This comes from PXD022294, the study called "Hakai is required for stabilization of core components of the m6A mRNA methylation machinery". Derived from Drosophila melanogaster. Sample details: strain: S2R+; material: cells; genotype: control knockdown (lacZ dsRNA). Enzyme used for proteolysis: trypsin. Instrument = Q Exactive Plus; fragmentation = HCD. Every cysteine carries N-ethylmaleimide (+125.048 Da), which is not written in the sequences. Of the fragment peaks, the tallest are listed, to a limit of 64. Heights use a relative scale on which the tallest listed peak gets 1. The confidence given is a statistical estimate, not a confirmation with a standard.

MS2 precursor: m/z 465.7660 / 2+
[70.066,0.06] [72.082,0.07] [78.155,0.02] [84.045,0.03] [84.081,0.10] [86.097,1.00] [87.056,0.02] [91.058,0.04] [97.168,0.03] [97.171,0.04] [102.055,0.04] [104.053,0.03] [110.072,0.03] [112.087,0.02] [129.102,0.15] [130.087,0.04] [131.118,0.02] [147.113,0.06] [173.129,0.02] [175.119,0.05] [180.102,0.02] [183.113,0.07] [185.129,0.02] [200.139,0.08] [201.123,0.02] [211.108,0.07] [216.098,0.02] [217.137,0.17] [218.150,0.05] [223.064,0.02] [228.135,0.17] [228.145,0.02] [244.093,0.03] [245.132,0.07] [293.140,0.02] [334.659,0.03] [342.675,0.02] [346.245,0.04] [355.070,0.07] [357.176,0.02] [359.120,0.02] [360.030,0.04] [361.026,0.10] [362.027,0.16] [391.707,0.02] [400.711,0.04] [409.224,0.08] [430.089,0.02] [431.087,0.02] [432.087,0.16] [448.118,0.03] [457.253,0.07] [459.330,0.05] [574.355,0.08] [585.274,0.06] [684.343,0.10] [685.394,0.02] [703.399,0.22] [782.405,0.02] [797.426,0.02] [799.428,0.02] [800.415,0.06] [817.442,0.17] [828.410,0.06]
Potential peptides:
- LNEDLKAK: 99%
Mods: none
Molecular formula: C40H71N11O14
Calculated mass: 929.5182 Da
Precursor error: -0.8 ppm
Matched intensity: 61%
Cleavages seen: 7 of 7
Precursor neutral mass: 929.517 Da
Order taken from the database: none
Fragment assignments: 147.11 = y(1); 218.15 = y(2); 346.25 = y(3); 459.33 = y(4); 574.36 = y(5); 703.40 = y(6); 817.44 = y(7); 409.22 = y(7)^2; 228.14 = b(2); 357.18 = b(3); 129.10 = y(1)-H2O; 130.09 = y(1)-NH3; 201.12 = y(2)-NH3; 685.39 = y(6)-H2O; 799.43 = y(7)-H2O; 800.42 = y(7)-NH3; 400.71 = y(7)-NH3^2; 211.11 = b(2)-NH3; 200.14 = a(2); 457.25 = precursor-NH3^2; 216.10 = int NE-CO; 244.09 = int NE; 359.12 = int NED; 84.05 = E-H2O immonium; 84.08 = K-NH3 immonium; 86.10 = L/I immonium; 87.06 = N immonium; 102.06 = E immonium